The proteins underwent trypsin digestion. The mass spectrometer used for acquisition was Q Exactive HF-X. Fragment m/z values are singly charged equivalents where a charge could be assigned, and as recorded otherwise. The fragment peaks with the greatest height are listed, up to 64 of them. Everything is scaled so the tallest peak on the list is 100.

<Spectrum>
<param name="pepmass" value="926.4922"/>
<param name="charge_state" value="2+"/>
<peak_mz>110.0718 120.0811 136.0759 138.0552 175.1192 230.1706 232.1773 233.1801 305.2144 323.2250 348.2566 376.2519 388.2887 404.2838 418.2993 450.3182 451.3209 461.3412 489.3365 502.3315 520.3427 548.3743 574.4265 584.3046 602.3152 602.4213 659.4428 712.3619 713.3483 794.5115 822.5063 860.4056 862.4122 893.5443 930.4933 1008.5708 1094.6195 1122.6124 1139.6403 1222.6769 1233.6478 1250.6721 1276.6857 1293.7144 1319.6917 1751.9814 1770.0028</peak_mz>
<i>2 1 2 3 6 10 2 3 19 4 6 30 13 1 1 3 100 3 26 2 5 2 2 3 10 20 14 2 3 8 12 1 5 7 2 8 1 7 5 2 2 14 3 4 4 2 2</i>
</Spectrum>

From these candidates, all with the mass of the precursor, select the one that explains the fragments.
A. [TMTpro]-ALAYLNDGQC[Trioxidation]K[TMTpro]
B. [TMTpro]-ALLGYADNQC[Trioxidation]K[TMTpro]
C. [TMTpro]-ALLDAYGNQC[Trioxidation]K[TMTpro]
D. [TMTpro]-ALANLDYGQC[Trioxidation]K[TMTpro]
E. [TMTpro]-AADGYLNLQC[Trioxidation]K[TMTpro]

B, i.e. [TMTpro]-ALLGYADNQC[Trioxidation]K[TMTpro]. b and y ions matched in the spectrum: 6 for A, 11 for B, 8 for C, 6 for D and 6 for E.

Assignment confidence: 90%
Peak labels:
m/z 451.3209: y1+
m/z 376.2519: b1+
m/z 489.3365: b2+
m/z 602.4213: b3+
m/z 305.2144: whole tag
m/z 1250.6721: b9+
m/z 659.4428: b4+
m/z 822.5063: b5+
m/z 602.3152: y2+
m/z 1008.5708: b7+
m/z 794.5115: a5+
m/z 1122.6124: b8+
m/z 893.5443: b6+
m/z 348.2566: a1+
m/z 461.3412: a2+
m/z 713.3483: y3-NH3+
m/z 584.3046: y2-H2O+
m/z 574.4265: a3+
m/z 1222.6769: a9+
m/z 136.0759: Y immonium
m/z 712.3619: y3-H2O+
m/z 1233.6478: b9-NH3+
m/z 1094.6195: a8+